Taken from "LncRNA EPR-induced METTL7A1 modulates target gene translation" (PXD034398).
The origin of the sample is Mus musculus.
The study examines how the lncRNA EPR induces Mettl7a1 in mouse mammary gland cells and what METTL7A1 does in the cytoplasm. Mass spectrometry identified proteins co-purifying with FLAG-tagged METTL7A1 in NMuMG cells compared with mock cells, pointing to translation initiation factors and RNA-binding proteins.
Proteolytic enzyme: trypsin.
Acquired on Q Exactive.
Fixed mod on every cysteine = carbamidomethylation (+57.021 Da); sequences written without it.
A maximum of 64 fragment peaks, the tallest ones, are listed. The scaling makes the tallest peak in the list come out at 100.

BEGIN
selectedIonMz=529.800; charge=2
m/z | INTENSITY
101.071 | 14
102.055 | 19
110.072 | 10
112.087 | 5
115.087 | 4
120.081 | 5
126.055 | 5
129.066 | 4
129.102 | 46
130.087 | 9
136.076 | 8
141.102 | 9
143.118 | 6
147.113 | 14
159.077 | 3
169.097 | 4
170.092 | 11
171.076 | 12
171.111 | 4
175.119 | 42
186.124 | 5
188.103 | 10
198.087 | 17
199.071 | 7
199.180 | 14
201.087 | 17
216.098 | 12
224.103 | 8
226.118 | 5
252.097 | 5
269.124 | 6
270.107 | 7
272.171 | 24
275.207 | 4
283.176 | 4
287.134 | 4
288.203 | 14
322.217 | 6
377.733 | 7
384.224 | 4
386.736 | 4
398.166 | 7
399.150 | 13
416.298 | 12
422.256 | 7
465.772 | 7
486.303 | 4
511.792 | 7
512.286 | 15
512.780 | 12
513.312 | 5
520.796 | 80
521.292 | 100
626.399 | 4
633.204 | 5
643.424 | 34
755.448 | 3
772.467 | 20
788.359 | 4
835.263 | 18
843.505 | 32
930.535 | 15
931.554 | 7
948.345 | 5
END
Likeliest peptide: QSAELNKLR (confidence 99%)
PTMs: none
Elemental formula: C44H79N15O15
Calculated mass: 1057.5880 Da
Backbone bonds with an ion: 7 of 8
Protein's organism: Mus musculus
Ion assignments:
m/z 101.071: a1
m/z 102.055: imm(E)
m/z 112.087: imm(R-17)
m/z 159.077: internal SA
m/z 175.119: y1
m/z 188.103: a2
m/z 198.087: b2-18
m/z 199.071: b2-17
m/z 201.087: internal AE
m/z 216.098: b2
m/z 269.124: b3-18
m/z 270.107: b3-17
m/z 287.134: b3
m/z 288.203: y2
m/z 322.217: y5(2+)
m/z 377.733: y6-18(2+)
m/z 386.736: y6(2+)
m/z 398.166: b4-18
m/z 399.150: b4-17
m/z 416.298: y3
m/z 422.256: y7(2+)
m/z 465.772: y8(2+)
m/z 513.312: y4-17
m/z 520.796: p-18(2+)
m/z 521.292: p-17(2+)
m/z 626.399: y5-17
m/z 643.424: y5
m/z 755.448: y6-17
m/z 772.467: y6
m/z 843.505: y7
m/z 930.535: y8